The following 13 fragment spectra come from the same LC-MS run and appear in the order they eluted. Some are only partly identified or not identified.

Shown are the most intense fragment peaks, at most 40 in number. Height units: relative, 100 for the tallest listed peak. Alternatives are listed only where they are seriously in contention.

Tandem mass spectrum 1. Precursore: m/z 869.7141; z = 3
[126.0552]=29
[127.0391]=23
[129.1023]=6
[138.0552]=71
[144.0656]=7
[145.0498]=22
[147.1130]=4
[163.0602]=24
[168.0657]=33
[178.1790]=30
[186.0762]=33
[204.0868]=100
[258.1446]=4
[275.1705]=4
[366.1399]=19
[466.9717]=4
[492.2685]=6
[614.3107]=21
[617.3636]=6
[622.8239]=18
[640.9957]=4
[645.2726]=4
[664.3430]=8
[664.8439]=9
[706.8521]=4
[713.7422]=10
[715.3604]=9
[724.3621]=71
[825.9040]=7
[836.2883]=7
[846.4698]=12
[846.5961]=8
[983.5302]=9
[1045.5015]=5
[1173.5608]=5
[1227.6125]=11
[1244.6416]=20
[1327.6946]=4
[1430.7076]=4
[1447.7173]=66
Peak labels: y1+ +K = 147.1130, y2+ +Q = 275.1705, y5+ +TIQ = 617.3636, y7+ +TQ = 846.4698, y8+ +H = 983.5302, y8++ = 492.2685, y1-H2O+ = 129.1023, y2-NH3+ = 258.1446, ox HexNAc fragment = 138.0552, ox HexNAc fragment = 144.0656, ox HexNAc-2H2O = 168.0657, ox HexNAc-H2O = 186.0762, ox HexNAc = 204.0868, ox HexHexNAc = 366.1399, Y0++ = 622.8239, Y1++ = 724.3621, Y2++ = 825.9040, Y0+ = 1244.6416, Y1+ = 1447.7173
Hits: {"FNHTQTIQQK plus an N-glycan near 1362 Da; its composition is open": "fairly confident, 90%"}
Observed mass: 2606.120 Da

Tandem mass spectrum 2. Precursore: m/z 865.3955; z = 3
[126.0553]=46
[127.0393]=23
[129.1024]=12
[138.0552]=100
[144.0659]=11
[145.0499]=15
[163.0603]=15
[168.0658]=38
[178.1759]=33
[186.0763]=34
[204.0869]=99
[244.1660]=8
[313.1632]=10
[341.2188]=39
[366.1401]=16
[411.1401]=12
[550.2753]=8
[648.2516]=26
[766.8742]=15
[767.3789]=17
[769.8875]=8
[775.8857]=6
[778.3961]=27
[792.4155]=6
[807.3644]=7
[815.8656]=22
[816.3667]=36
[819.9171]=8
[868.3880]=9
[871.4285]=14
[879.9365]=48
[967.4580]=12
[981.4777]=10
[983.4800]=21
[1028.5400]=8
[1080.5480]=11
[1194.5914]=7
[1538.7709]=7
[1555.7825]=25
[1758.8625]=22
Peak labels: b8+ = 868.3880, b9+ +V = 967.4580, b10+ +L = 1080.5480, b11+ +N = 1194.5914, y1-H2O+ = 129.1024, ox HexNAc fragment = 138.0552, ox HexNAc fragment = 144.0659, ox HexNAc-2H2O = 168.0658, ox HexNAc-H2O = 186.0763, ox HexNAc = 204.0869, ox HexHexNAc = 366.1401, Y0++ = 778.3961, Y1++ = 879.9365, Y2++ = 981.4777, Y0+ = 1555.7825, Y1+ = 1758.8625
Hits: {"TSSQNNVHVLNTNK with an N-glycan of about 1038 Da, composition not settled": "fairly confident, 90%"}
Observed mass: 2593.165 Da

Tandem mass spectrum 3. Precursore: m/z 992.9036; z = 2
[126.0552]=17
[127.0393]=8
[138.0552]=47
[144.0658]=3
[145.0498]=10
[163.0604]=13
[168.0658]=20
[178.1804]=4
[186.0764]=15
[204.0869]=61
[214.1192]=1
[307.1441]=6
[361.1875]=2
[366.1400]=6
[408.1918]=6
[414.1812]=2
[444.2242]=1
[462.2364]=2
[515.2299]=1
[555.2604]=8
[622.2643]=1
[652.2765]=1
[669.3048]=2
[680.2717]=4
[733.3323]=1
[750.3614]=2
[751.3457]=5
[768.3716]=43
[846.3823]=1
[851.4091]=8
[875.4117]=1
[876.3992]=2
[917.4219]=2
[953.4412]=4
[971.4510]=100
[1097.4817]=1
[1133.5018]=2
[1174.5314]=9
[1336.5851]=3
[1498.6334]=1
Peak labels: y2+ +C[+57.0215]K = 307.1441, y5+ +SKM[+15.9949] = 669.3048, y5-NH3+ = 652.2765, ox HexNAc fragment = 138.0552, ox HexNAc fragment = 144.0658, ox HexNAc-2H2O = 168.0658, ox HexNAc-H2O = 186.0764, ox HexNAc = 204.0869, ox HexHexNAc = 366.1400, Y1+ = 1133.5018, Y2+ = 1336.5851, Y3+ = 1498.6334
Hits: {"N[+1054.3700]FSKM[+15.9949]C[+57.0215]K": "fairly confident, 90%"}
Modified residues: an N-glycan of composition HexNAc2Hex4 on N1, oxidation on M5 and carbamidomethylation on C6 | Observed mass: 1983.793 Da

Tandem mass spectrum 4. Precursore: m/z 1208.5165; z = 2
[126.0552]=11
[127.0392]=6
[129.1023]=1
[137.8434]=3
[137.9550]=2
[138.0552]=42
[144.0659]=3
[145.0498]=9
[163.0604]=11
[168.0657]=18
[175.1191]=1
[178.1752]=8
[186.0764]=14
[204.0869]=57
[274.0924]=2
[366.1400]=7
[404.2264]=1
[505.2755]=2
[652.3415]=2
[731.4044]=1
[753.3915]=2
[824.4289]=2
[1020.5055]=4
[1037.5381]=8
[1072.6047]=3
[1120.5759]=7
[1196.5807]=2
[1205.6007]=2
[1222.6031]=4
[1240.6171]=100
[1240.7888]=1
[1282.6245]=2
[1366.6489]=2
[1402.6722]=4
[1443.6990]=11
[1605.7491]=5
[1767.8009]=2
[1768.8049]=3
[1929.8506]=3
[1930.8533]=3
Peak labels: y1+ +R = 175.1191, y4+ +AAS = 404.2264, y5+ +T = 505.2755, y6+ +F = 652.3415, y7+ +T = 753.3915, y8+ +A = 824.4289, ox HexNAc fragment = 138.0552, ox HexNAc fragment = 144.0659, ox HexNAc-2H2O = 168.0657, ox HexNAc-H2O = 186.0764, ox HexNAc = 204.0869, ox HexHexNAc = 366.1400, Y0+ = 1037.5381, Y1+ = 1240.6171, Y2+ = 1443.6990, Y3+ = 1605.7491, Y4+ = 1767.8009, Y5+ = 1929.8506, Y4+ isotope = 1768.8049, Y5+ isotope = 1930.8533
Hits: {"VN[+1378.4757]ATFTAASR": "fairly confident, 90%"}
Modified residues: an N-glycan of composition HexNAc2Hex6 on N2 | Observed mass: 2415.018 Da

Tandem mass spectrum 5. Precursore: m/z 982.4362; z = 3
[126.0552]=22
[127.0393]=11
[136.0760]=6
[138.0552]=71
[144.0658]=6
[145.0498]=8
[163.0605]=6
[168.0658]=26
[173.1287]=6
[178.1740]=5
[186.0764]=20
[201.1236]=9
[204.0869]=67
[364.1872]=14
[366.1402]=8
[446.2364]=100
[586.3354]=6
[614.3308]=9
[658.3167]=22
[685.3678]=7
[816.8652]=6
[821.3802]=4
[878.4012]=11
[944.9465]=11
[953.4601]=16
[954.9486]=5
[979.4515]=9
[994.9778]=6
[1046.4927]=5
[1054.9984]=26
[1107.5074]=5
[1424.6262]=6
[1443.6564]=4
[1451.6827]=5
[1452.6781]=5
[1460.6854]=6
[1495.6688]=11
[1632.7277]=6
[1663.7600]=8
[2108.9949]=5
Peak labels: y4+ = 446.2364, y6+ +PD = 658.3167, y7+ +Y = 821.3802, y8+ +G = 878.4012, y9+ +T = 979.4515, y10+ +Q = 1107.5074, b2+ +TV = 201.1236, b3+ +Y = 364.1872, b5+ +LH = 614.3308, b6+ +A = 685.3678, b13+ = 1460.6854, b13-NH3+ = 1443.6564, a2+ = 173.1287, a5+ = 586.3354, ox HexNAc fragment = 138.0552, ox HexNAc fragment = 144.0658, ox HexNAc-2H2O = 168.0658, ox HexNAc-H2O = 186.0764, ox HexNAc = 204.0869, ox HexHexNAc = 366.1402, Y0++ = 953.4601, Y1++ = 1054.9984, Y1+ = 2108.9949, imm(Y) = 136.0760
Hits: {"TVYLHANQTGYPDPSSR, glycosylated (about 1038 Da of glycan, composition uncertain), taking the precursor as the M+1 isotope peak": "fairly confident, 90%"}
Observed mass: 2944.287 Da

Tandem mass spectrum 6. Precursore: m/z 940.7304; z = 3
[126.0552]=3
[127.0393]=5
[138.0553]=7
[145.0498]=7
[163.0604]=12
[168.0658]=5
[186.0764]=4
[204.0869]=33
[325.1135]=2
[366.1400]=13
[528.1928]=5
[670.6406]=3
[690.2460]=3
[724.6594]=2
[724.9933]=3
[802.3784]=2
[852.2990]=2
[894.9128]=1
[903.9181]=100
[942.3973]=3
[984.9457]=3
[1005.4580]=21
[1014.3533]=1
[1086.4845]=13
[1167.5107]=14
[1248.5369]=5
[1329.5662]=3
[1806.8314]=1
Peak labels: no assignments
Hits: none found
Observed mass: 2819.169 Da

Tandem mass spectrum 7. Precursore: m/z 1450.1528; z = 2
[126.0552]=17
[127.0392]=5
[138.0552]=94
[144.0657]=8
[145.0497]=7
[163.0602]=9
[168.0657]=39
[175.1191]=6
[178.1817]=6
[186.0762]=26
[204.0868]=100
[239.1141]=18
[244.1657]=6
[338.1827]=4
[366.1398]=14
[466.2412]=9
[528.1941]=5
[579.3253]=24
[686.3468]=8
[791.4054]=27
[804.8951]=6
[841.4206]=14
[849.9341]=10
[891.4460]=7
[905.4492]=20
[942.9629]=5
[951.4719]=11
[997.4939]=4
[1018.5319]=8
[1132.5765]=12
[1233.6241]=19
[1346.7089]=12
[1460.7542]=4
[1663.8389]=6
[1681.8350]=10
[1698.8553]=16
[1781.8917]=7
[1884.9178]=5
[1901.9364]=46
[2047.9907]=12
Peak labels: y1+ +R = 175.1191, y2+ +Y = 338.1827, y4+ +LQ = 579.3253, y6+ +PD = 791.4054, y7+ +N = 905.4492, y8+ +L = 1018.5319, y9+ +N = 1132.5765, y11+ +LT = 1346.7089, y12+ +N = 1460.7542, b2+ +TH = 239.1141, b4+ +NL = 466.2412, b11+ = 1233.6241, ox HexNAc fragment = 138.0552, ox HexNAc fragment = 144.0657, ox HexNAc-2H2O = 168.0657, ox HexNAc-H2O = 186.0762, ox HexNAc = 204.0868, ox HexHexNAc = 366.1398, ox Hex2HexNAc = 528.1941, Y0++ = 849.9341, Y1++ = 951.4719, Y0+ = 1698.8553, Y1+ = 1901.9364, Y1+Fuc+ = 2047.9907
Hits: {"THN[+1200.4280]LTNLNPDLQYR": "fairly confident, 90%"}
Modified residues: an N-glycan of composition HexNAc2Hex4Fuc1 on N3 | Observed mass: 2898.291 Da

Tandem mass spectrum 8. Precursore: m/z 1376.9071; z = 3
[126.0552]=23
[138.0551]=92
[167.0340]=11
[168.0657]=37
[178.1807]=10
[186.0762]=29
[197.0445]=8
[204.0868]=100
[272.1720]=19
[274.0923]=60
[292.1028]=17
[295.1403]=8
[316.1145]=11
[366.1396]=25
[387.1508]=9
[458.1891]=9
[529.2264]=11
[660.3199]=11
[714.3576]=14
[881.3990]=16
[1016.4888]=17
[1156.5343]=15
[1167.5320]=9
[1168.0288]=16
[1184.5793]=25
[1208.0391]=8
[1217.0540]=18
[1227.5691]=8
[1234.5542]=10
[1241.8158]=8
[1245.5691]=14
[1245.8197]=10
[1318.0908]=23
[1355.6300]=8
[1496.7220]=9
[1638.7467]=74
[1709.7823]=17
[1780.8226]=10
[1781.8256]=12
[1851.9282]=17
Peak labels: no assignments
Hits: unidentified
Observed mass: 4127.699 Da

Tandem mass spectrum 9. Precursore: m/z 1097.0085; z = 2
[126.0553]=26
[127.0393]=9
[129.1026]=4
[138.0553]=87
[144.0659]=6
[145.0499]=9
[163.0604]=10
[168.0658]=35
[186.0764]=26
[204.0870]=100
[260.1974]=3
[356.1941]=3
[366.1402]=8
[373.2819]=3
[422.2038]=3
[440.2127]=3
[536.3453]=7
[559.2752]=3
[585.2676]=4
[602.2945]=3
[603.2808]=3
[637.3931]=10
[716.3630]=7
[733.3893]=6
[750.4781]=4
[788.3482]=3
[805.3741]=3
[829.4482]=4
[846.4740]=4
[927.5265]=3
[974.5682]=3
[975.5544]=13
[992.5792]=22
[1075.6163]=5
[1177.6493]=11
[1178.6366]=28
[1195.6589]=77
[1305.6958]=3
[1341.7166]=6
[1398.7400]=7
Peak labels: y2+ +LK = 260.1974, y3+ +L = 373.2819, y4+ +Y = 536.3453, y5+ +T = 637.3931, y6+ +I = 750.4781, b3+ +QNI = 356.1941, b6+ +TYL = 733.3893, b7+ +L = 846.4740, y1-H2O+ = 129.1026, b4-NH3+ = 440.2127, b5-H2O+ = 602.2945, b5-NH3+ = 603.2808, b6-NH3+ = 716.3630, b7-NH3+ = 829.4482, ox HexNAc fragment = 138.0553, ox HexNAc fragment = 144.0659, ox HexNAc-2H2O = 168.0658, ox HexNAc-H2O = 186.0764, ox HexNAc = 204.0870, ox HexHexNAc = 366.1402, Y0+ = 992.5792, Y1+ = 1195.6589, Y1+Fuc+ = 1341.7166, Y2+ = 1398.7400
Hits: {"QN[+1200.4280]ITYLLK": "fairly confident, 90%"}
Modified residues: an N-glycan of composition HexNAc2Hex4Fuc1 on N2 | Observed mass: 2192.002 Da

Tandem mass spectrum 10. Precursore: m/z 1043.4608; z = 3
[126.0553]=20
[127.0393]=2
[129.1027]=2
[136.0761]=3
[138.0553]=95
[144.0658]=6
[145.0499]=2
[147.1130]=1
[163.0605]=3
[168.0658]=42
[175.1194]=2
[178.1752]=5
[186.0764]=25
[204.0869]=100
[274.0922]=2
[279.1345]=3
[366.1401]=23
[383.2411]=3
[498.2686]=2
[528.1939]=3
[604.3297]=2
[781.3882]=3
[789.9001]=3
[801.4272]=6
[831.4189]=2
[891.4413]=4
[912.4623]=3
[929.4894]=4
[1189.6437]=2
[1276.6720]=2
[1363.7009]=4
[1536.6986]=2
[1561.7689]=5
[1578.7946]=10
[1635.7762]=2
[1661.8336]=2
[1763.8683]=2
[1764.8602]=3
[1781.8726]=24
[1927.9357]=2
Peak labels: y1+ +K = 147.1130, y3+ +HV = 383.2411, y4+ +D = 498.2686, y7+ +GFV = 801.4272, y8+ +Q = 929.4894, y10+ +FI = 1189.6437, y11+ +S = 1276.6720, y12+ +S = 1363.7009, y1-H2O+ = 129.1027, y8-NH3+ = 912.4623, ox HexNAc fragment = 138.0553, ox HexNAc fragment = 144.0658, ox HexNAc-2H2O = 168.0658, ox HexNAc-H2O = 186.0764, ox HexNAc = 204.0869, ox HexHexNAc = 366.1401, ox Hex2HexNAc = 528.1939, Y0++ = 789.9001, Y1++ = 891.4413, Y0+ = 1578.7946, Y1+ = 1781.8726, Y1+Fuc+ = 1927.9357
Hits: {"TNSSFIQGFVDHVK plus an N-glycan near 1550 Da; its composition is open": "fairly confident, 90%"}
Observed mass: 3127.361 Da

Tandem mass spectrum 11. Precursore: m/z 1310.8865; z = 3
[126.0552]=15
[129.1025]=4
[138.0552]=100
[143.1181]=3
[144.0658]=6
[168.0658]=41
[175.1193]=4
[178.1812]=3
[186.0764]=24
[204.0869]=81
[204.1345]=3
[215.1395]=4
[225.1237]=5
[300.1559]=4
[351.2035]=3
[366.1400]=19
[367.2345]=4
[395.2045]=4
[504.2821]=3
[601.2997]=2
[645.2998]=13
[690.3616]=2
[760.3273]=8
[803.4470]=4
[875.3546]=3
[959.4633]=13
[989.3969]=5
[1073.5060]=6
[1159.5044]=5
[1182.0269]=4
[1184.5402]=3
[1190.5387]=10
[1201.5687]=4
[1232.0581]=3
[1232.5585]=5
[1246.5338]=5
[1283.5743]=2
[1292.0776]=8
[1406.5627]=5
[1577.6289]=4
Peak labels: y1+ +R = 175.1193, y3+ +GY = 395.2045, y5+ +SY = 645.2998, y6+ +D = 760.3273, y7+ +D = 875.3546, y8+ +N = 989.3969, y10+ +GL = 1159.5044, y11+ +S = 1246.5338, y12+ +C[+57.0215] = 1406.5627, y14+ +GN = 1577.6289, b4+ = 504.2821, b5+ +W = 690.3616, b6+ +L = 803.4470, ox HexNAc fragment = 138.0552, ox HexNAc fragment = 144.0658, ox HexNAc-2H2O = 168.0658, ox HexNAc-H2O = 186.0764, ox HexNAc = 204.0869, ox HexHexNAc = 366.1400, Y0++ = 1190.5387, Y1++ = 1292.0776
Hits: {"FKLDWLGNC[+57.0215]SGLNDDSYGYR carrying about 1550 Da of N-glycan of unsettled composition, taking the precursor as the M+1 isotope peak": "fairly confident, 90%"}
Observed mass: 3929.638 Da

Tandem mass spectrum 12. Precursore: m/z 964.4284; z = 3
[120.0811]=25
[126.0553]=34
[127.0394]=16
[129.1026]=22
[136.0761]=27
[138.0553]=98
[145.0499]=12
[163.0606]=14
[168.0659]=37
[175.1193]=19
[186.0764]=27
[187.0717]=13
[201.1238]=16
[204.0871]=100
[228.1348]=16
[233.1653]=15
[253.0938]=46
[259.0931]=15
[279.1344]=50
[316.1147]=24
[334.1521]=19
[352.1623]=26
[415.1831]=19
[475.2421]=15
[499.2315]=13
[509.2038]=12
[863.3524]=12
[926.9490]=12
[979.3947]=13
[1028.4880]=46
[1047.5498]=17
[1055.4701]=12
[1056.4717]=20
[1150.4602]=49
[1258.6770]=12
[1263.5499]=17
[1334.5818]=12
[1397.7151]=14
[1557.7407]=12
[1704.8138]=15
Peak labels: y1+ +R = 175.1193, b2+ +HD = 253.0938, b3+ +V = 352.1623, b4+ +F = 499.2315, b7+ +C[+57.0215]GF = 863.3524, b3-H2O+ = 334.1521, ox HexNAc fragment = 138.0553, ox HexNAc-2H2O = 168.0659, ox HexNAc-H2O = 186.0764, ox HexNAc = 204.0871, Y0++ = 926.9490, Y1++ = 1028.4880, int. NL = 228.1348, imm(F) = 120.0811
Hits: {"HDVFC[+57.0215]GFLLC[+57.0215]TNLTR plus an N-glycan near 1038 Da; its composition is open": "fairly confident, 90%"}
Observed mass: 2890.263 Da

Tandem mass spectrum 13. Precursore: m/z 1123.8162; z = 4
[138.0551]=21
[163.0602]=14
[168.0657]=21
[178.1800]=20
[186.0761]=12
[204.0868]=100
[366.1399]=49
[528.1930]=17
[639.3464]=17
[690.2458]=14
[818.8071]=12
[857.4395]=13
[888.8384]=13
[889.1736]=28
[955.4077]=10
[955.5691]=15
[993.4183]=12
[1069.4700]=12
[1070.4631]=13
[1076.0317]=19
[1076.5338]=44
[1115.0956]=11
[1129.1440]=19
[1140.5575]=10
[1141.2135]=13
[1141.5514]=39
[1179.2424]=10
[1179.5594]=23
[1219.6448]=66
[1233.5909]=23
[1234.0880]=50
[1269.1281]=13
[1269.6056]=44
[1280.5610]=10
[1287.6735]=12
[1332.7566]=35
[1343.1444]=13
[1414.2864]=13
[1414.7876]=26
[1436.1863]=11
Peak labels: no assignments
Hits: no reliable match
Observed mass: 4491.236 Da

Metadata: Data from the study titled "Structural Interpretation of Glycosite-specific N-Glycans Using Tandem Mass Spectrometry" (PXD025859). The study develops StrucGP, an algorithm for interpreting site-specific N-glycan structures on intact glycopeptides from tandem mass spectra. Intact glycopeptides from mouse brain, Drosophila cells and a mixture of four standard glycoproteins were analysed, using different combinations of desalting and enrichment columns and exoglycosidase digestions (sialidase, fucosidase, hexosaminidase, galactosidase) to validate the structure assignments. Protein cleavage by trypsin. Instrument: Orbitrap Fusion Lumos (fragmentation by HCD).